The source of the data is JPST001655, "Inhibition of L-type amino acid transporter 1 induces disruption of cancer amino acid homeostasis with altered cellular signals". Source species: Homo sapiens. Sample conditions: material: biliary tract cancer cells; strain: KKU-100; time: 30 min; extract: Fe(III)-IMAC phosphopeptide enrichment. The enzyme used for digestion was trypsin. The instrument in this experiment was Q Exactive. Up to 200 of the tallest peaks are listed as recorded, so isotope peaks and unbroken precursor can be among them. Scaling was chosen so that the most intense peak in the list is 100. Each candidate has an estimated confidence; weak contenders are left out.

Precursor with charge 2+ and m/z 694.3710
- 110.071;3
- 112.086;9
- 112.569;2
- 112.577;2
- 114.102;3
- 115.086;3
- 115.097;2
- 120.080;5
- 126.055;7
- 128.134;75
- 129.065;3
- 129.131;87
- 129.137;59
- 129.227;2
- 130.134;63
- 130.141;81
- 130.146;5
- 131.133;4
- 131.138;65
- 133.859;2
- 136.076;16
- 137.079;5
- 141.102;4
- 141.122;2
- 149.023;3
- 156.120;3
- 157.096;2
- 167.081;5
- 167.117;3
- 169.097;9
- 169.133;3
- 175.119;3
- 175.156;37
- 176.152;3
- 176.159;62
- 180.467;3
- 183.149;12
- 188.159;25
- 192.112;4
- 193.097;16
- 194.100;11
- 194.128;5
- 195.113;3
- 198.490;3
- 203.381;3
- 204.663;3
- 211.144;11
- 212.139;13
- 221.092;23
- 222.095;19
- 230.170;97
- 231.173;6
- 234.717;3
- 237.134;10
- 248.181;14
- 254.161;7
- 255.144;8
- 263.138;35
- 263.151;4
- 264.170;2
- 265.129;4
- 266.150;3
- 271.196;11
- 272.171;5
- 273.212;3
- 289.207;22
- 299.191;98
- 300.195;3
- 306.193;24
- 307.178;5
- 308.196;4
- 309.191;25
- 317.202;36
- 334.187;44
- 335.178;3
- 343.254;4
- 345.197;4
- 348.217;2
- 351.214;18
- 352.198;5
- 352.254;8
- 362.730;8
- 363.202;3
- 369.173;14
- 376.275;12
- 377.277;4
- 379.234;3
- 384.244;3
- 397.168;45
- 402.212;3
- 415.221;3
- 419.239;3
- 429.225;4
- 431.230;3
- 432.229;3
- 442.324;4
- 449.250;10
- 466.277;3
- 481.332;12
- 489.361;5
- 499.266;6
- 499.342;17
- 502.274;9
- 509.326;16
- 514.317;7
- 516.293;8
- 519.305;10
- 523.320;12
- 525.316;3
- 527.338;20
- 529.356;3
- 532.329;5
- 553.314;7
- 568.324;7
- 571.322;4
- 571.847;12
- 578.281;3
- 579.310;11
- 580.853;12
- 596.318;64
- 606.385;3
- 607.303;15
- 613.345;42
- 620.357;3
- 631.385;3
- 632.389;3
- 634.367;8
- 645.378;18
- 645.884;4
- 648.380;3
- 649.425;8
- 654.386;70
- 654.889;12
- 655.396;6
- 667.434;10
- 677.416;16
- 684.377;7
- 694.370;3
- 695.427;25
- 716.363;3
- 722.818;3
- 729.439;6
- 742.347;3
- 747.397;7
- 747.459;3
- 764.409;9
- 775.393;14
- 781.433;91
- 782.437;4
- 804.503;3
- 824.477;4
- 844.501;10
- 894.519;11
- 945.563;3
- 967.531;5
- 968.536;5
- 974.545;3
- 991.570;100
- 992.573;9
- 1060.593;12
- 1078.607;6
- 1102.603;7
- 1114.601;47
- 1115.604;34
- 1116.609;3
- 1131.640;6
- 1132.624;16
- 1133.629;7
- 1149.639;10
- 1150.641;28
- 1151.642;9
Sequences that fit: {"[TMT6plex]-S[Phospho]PLPAPPRPF": "99%"}
Modified residues: a TMT 6/10/11-plex tag on the N-terminus and phosphorylation on S1; Molecular formula: C60[13C]4H100N14[15N]O17P; Theoretical neutral mass: 1386.7264 Da; Precursor error: +0.8 ppm; Cleavages seen: 8 of 9; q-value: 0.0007; Neutral mass: 1386.727 Da; Peptide ends: one end was not made by the enzyme; Stretches of unproven order: P9-F10
Ions assigned: 263.138 y2 | 419.239 y3 | 516.293 y4 | 613.345 y5 | 307.178 y5²⁺ | 684.377 y6 | 781.433 y7 | 894.519 y8 | 991.570 y9 | 397.168 b1 | 607.303 b3 | 775.393 b5 | 402.212 y3-NH3 | 499.266 y4-NH3 | 596.318 y5-NH3 | 764.409 y7-NH3 | 974.545 y9-NH3 | 509.326 b3-H3PO4 | 606.385 b4-H3PO4 | 677.416 b5-H3PO4 | 514.317 b8-H3PO4²⁺ | 369.173 a1 | 579.310 a3 | 747.397 a5 | 645.378 precursor-H3PO4²⁺ | 694.370 precursor²⁺ | 266.150 int. PAP | 308.196 int. PLP | 351.214 int. PPR | 363.202 int. PAPP | 379.234 int. PLPA | 519.305 int. PAPPR | 112.086 Imm-R-NH3 | 120.080 Imm-F | 230.170 cleaved tag | 128.134 reporter ion | 129.131 reporter ion | 129.137 reporter ion | 130.134 reporter ion | 130.141 reporter ion | 130.146 reporter ion | 131.133 reporter ion | 131.138 reporter ion | 231.173 cleaved tag M+1 | 645.884 precursor-H3PO4²⁺ M+1 | 782.437 y7 M+1 | 992.573 y9 M+1